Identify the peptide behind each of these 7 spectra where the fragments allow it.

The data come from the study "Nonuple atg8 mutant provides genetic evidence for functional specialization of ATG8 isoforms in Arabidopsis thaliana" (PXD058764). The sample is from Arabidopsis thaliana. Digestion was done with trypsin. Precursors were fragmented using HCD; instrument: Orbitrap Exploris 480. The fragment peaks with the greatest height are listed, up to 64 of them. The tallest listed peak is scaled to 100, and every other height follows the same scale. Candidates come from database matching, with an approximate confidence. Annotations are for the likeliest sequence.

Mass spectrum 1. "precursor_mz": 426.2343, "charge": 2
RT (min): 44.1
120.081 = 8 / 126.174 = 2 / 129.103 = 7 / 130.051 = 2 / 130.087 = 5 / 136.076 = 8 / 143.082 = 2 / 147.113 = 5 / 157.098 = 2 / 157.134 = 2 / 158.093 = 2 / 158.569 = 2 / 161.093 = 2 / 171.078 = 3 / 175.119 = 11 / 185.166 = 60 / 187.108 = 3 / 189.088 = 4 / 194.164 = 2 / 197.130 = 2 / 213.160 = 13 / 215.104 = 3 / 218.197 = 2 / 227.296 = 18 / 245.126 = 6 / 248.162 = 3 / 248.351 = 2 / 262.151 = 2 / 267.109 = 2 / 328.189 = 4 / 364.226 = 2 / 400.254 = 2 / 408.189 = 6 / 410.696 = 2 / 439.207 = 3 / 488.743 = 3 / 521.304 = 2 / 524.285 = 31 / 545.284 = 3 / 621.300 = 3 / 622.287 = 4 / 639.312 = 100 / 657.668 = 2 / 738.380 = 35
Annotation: y1+ at 175.119; y2+ at 262.151; y4+ at 524.285; y5+ at 639.312; y6+ at 738.380; b2+ at 213.160; b3+ at 328.189; y1-NH3+ at 158.093; y2-NH3+ at 245.126; y3-NH3+ at 408.189; y5-H2O+ at 621.300; y5-NH3+ at 622.287; a2+ at 185.166; int(VD-CO) at 187.108; int(VD) at 215.104; imm. Y at 136.076
Potential peptides: {"IVDVYSR": "secure, 99%"}
Theoretical neutral mass: 850.4549 Da

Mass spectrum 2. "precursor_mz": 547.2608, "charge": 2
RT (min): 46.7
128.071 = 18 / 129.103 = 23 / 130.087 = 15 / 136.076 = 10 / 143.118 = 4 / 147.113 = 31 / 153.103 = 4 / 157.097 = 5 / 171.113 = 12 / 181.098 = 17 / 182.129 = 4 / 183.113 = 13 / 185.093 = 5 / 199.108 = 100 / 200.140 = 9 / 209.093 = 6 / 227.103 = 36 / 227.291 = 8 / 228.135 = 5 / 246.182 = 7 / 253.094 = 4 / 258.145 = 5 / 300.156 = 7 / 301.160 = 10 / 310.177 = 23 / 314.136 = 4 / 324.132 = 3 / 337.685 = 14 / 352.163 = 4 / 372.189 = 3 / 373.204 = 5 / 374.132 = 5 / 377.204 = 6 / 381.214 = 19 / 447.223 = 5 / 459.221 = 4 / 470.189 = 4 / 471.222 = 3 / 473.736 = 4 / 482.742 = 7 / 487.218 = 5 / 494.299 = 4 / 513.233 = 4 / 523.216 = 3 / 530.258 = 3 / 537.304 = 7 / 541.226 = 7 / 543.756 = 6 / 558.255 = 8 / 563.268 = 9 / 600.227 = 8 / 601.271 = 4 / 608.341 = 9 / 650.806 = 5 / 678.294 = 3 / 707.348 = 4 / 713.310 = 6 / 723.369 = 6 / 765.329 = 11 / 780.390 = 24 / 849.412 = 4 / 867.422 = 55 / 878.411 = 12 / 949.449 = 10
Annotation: y1+ at 147.113; y2+ at 310.177; y3+ at 381.214; y4+ at 494.299; y5+ at 608.341; y6+ at 723.369; y7+ at 780.390; y8+ at 867.422; b2+ at 227.103; b3+ at 314.136; b6+ at 600.227; b7+ at 713.310; y1-H2O+ at 129.103; y1-NH3+ at 130.087; y8-H2O+ at 849.412; b2-H2O+ at 209.093; a1+ at 128.071; a2+ at 199.108; int(NL-CO) at 200.140; int(NL) at 228.135; int(SGDN) at 374.132; imm. Y at 136.076
Potential peptides: {"(+26)-EASGDNLAYK": "favoured, 80%"}

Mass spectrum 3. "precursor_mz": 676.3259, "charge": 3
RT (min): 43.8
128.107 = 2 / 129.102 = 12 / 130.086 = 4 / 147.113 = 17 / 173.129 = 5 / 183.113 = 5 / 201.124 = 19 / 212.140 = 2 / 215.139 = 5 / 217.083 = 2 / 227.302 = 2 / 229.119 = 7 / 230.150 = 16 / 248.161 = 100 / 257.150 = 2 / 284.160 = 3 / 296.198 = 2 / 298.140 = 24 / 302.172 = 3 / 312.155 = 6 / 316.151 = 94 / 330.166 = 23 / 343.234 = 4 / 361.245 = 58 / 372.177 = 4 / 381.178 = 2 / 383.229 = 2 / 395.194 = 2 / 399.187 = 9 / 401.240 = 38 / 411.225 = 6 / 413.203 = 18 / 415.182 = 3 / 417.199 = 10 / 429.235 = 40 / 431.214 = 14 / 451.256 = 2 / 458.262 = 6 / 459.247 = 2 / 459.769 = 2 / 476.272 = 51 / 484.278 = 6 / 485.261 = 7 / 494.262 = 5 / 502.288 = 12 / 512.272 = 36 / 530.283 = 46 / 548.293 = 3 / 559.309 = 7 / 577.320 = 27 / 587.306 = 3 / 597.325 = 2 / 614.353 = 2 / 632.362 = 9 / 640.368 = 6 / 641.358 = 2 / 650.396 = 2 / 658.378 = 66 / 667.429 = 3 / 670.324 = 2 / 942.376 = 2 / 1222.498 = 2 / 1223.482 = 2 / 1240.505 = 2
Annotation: y9+ at 942.376; y13+ at 1240.505; b6+ at 650.396; b9++ at 451.256; y13-H2O+ at 1222.498; y13-NH3+ at 1223.482; prec-H2O+++ at 670.324
Potential peptides: {"RVLGQ(-nh3)LHGGPSSC(mmts)SATGTNR": "outside chance, 30%", "DLRRPNDSTADYPYDTK": "outside chance, 10%"}

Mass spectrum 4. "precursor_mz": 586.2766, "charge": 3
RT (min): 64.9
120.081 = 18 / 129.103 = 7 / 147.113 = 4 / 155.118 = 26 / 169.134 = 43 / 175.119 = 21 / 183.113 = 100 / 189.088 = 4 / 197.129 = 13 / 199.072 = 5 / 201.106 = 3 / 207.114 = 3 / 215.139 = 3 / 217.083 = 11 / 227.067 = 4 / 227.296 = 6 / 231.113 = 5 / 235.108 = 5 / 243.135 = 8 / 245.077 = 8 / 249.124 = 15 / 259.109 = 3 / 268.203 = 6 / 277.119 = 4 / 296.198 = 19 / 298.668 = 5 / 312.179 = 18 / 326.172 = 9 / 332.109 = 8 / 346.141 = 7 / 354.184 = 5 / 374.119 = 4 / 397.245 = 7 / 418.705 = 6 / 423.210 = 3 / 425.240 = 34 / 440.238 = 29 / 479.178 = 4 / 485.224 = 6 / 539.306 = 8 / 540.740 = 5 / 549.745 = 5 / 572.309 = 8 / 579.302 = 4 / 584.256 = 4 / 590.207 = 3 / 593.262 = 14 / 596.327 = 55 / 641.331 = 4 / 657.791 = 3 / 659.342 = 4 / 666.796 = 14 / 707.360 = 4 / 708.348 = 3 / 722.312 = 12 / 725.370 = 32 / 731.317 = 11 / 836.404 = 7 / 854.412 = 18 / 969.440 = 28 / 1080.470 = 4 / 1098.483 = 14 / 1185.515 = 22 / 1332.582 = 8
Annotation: y1+ at 175.119; y2+ at 312.179; y3+ at 440.238; y4+ at 539.306; y5+ at 596.327; y5++ at 298.668; y6+ at 725.370; y7+ at 854.412; y8+ at 969.440; y8++ at 485.224; y9+ at 1098.483; y9++ at 549.745; y10+ at 1185.515; y10++ at 593.262; y11+ at 1332.582; y11++ at 666.796; y12++ at 731.317; b2+ at 183.113; b3+ at 296.198; b4+ at 425.240; b5+ at 572.309; b6+ at 659.342; y3-NH3+ at 423.210; y5-NH3+ at 579.302; y6-H2O+ at 707.360; y6-NH3+ at 708.348; y6-H2O++ at 354.184; y7-H2O+ at 836.404; y7-H2O++ at 418.705; y9-H2O+ at 1080.470; y9-H2O++ at 540.740; y10-H2O++ at 584.256; y11-H2O++ at 657.791; y12-H2O++ at 722.312; b6-H2O+ at 641.331; a2+ at 155.118; a3+ at 268.203; a4+ at 397.245; int(SE-CO) at 189.088; int(SE-H2O) at 199.072; int(FS-CO) at 207.114; int(IE-CO) at 215.139; int(SE) at 217.083; int(ED-H2O) at 227.067; int(FS) at 235.108; int(IE) at 243.135; int(ED) at 245.077; int(EF-CO) at 249.124; int(EF-H2O) at 259.109; int(EF) at 277.119; int(SED) at 332.109; int(EDE) at 374.119; int(FSED) at 479.178; imm. F at 120.081
Potential peptides: {"(+26)-VGIEFSEDEEGVQHR": "probable, 90%"}
Theoretical neutral mass: 1755.8064 Da

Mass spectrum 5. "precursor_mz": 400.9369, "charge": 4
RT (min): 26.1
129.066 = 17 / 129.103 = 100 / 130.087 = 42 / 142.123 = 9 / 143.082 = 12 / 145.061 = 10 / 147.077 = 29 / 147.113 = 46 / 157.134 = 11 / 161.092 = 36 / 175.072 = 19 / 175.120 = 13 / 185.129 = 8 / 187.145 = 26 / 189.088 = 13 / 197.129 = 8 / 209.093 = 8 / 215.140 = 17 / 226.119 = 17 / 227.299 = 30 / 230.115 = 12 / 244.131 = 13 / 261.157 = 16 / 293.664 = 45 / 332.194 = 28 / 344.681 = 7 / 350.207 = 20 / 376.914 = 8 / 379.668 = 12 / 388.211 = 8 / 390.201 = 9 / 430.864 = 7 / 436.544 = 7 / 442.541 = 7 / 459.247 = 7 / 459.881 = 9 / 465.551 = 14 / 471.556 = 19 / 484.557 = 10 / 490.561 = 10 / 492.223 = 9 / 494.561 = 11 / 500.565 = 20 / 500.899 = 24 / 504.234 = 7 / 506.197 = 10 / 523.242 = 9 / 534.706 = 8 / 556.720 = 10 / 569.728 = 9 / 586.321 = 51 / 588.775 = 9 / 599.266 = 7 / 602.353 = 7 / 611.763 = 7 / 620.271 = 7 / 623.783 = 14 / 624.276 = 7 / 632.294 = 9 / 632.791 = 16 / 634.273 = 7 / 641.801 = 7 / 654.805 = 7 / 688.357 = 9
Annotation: y1+ at 147.113; y2+ at 261.157; y3+ at 332.194; y12+++ at 442.541; y13+++ at 471.556; y14+++ at 500.565; b2+ at 189.088; y1-H2O+ at 129.103; y1-NH3+ at 130.087; y2-NH3+ at 244.131; y12-NH3++ at 654.805; b11-H2O++ at 569.728; a2+ at 161.092; y14+++ M+1 at 500.899
Potential peptides: {"TSSSSADRPQTLANK with a calcium ion in place of two protons (+37.947 Da); the site is not settled": "uncertain, 40%"}

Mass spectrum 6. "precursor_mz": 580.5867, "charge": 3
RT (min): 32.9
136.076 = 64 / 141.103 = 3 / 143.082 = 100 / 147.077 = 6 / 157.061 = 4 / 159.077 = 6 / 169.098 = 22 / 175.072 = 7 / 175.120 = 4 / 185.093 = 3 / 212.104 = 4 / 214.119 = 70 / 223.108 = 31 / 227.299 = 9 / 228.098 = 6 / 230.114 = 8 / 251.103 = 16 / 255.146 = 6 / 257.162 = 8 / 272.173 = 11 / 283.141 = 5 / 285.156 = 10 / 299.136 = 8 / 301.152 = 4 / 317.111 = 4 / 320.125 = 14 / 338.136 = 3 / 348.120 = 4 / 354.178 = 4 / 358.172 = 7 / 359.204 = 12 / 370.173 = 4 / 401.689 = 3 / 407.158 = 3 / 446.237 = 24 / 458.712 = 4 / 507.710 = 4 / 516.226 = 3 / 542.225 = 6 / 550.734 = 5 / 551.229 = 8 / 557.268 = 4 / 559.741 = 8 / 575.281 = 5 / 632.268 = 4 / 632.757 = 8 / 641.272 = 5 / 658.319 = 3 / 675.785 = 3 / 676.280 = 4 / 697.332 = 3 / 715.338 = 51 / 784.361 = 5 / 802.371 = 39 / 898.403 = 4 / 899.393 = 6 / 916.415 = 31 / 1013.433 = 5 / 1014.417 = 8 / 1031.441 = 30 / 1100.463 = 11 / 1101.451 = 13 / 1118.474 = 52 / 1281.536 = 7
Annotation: y1+ at 175.120; y2+ at 272.173; y3+ at 359.204; y4+ at 446.237; y5+ at 575.281; y6+ at 658.319; y7+ at 715.338; y7++ at 358.172; y8+ at 802.371; y8++ at 401.689; y9+ at 916.415; y9++ at 458.712; y10+ at 1031.441; y10++ at 516.226; y11+ at 1118.474; y11++ at 559.741; y12+ at 1281.536; y12++ at 641.272; b2+ at 143.082; b3+ at 214.119; b4+ at 285.156; y2-NH3+ at 255.146; y5-H2O+ at 557.268; y7-H2O+ at 697.332; y8-H2O+ at 784.361; y9-H2O+ at 898.403; y9-NH3+ at 899.393; y10-H2O+ at 1013.433; y10-NH3+ at 1014.417; y10-NH3++ at 507.710; y11-H2O+ at 1100.463; y11-NH3+ at 1101.451; y11-H2O++ at 550.734; y11-NH3++ at 551.229; y12-H2O++ at 632.268; y12-NH3++ at 632.757; y13-H2O++ at 675.785; y13-NH3++ at 676.280; b5-H2O+ at 354.178; a4+ at 257.162; int(SS-CO) at 147.077; int(SS-H2O) at 157.061; int(AS) at 159.077; int(SS) at 175.072; int(SP) at 185.093; int(AAS-H2O) at 212.104; int(SY-CO) at 223.108; int(SGT(-h2o)) at 228.098; int(AAS) at 230.114; int(SY) at 251.103; int(AAAS) at 301.152; int(SDN) at 317.111; int(SSY-H2O) at 320.125; int(SSY) at 338.136; imm. Y at 136.076
Potential peptides: {"AAAASSYSDNSGT(-h2o)ESSPR": "probable, 85%"}
Theoretical neutral mass: 1738.7394 Da

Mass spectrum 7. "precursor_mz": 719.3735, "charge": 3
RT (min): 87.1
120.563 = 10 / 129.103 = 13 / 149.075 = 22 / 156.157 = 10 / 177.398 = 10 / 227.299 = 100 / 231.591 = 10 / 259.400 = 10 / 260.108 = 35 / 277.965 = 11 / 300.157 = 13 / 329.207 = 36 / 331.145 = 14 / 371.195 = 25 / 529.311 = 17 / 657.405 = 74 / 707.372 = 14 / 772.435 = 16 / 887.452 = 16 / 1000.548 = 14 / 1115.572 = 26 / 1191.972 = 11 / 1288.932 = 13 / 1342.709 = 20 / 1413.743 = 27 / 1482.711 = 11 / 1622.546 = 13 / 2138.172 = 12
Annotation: y6+ at 657.405; y6++ at 329.207; y7+ at 772.435; y8+ at 887.452; y9+ at 1000.548; y10+ at 1115.572; y12+ at 1342.709; y13+ at 1413.743; y13++ at 707.372; b2+ at 260.108; b3+ at 331.145; y1-H2O+ at 129.103; int(GEL) at 300.157; int(AGEL) at 371.195
Potential peptides: {"MQAGELIANLDLDDPSAVRK": "probable, 90%"}
Theoretical neutral mass: 2155.0943 Da; Specificity: one end was not made by the enzyme